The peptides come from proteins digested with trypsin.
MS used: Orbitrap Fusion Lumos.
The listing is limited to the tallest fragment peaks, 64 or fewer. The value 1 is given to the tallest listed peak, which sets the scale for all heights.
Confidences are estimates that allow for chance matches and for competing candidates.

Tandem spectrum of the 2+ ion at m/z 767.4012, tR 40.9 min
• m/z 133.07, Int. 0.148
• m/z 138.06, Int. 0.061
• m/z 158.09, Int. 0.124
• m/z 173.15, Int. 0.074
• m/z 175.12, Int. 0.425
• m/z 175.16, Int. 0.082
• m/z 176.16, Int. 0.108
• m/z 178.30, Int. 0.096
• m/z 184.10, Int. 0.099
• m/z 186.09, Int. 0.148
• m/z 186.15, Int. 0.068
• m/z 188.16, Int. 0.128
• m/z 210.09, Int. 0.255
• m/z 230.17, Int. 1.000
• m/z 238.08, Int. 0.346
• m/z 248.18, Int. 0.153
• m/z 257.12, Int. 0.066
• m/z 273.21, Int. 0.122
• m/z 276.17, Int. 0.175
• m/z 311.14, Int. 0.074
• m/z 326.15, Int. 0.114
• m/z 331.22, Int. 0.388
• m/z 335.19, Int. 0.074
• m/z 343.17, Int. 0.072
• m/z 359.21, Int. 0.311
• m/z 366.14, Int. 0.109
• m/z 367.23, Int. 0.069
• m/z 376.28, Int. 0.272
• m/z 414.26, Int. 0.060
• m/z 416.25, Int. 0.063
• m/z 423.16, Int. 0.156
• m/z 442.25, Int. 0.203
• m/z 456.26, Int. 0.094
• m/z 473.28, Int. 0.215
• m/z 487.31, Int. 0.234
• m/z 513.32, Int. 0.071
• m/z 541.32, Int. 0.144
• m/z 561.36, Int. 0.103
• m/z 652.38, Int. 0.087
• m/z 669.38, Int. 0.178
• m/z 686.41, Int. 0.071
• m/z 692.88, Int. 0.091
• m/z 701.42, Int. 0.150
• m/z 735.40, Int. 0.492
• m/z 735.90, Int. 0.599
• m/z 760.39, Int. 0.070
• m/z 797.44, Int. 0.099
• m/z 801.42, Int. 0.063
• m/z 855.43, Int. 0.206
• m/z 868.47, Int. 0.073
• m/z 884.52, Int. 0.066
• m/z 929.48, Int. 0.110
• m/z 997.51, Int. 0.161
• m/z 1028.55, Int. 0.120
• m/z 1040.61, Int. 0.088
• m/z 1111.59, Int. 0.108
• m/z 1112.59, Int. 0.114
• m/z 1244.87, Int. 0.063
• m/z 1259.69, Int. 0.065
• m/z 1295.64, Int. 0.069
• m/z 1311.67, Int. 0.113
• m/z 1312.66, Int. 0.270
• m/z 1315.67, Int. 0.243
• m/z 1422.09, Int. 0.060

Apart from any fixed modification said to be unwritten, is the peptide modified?
Affirmative: a TMT 6/10/11-plex tag on the N-terminus and oxidation on M2.

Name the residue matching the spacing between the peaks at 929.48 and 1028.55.
Observed 99.07, residue mass 99.07, matched to valine (V).

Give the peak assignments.
175.12: y1+ +R
473.28: y4+ +LGQ
801.42: y7+ +QAE
929.48: y8+ +Q
1028.55: y9+ +V
359.21: b1+ +[+229.1629]-E
158.09: y1-NH3+
343.17: y3-NH3+
456.26: y4-NH3+
1111.59: y10-CH4SO+
442.25: b2-CH4SO+
541.32: b3-CH4SO+
669.38: b4-CH4SO+
797.44: b5-CH4SO+
868.47: b6-CH4SO+
997.51: b7-CH4SO+
331.22: a1+
735.40: parent-CH4SO++
230.17: tag ion
735.90: parent-CH4SO++ 13C
1112.59: y10-CH4SO+ 13C

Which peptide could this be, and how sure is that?
[+229.1629]-EM[+15.9949]VQQAELGQR 99%

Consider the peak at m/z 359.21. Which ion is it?
mz=359.21; ion=b1+; description=the first residue (E), charge 1+